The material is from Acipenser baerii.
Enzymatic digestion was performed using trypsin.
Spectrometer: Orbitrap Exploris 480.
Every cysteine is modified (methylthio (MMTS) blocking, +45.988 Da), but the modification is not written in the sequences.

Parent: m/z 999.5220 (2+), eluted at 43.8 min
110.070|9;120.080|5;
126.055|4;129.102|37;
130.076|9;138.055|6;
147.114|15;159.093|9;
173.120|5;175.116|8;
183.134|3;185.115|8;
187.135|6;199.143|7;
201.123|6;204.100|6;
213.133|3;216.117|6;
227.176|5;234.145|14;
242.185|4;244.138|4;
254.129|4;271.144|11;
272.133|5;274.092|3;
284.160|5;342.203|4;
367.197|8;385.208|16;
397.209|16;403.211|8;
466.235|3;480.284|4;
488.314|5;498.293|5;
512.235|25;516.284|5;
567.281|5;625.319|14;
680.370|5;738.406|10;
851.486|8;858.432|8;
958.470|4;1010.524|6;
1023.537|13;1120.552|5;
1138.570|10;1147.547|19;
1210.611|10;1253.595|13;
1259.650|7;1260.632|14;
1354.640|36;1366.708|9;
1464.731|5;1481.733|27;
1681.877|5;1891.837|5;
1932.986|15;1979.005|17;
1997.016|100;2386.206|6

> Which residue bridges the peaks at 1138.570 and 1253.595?
With a residue mass of 115.027, aspartate (D) matches the gap of 115.025.

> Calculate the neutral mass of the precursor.
1997.029 Da, calculated as (m/z − 1.00728) × 2.

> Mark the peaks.
129.102: y1-H2O; 147.114: y1; 201.123: b2; 234.145: y2; 284.160: b3-H2O; 342.203: internal-DIL; 385.208: b4-H2O; 397.209: y3; 498.293: b5-H2O; 512.235: y4; 625.319: y5; 738.406: y6; 851.486: y7; 958.470: b9-NH3; 1023.537: y9; 1120.552: y10-H2O; 1138.570: y10; 1147.547: b11; 1253.595: y11; 1260.632: b12; 1354.640: y12; 1464.731: y13-H2O

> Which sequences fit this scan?
* LSTTLKTDDGDILIDYSK (prob. 0.99)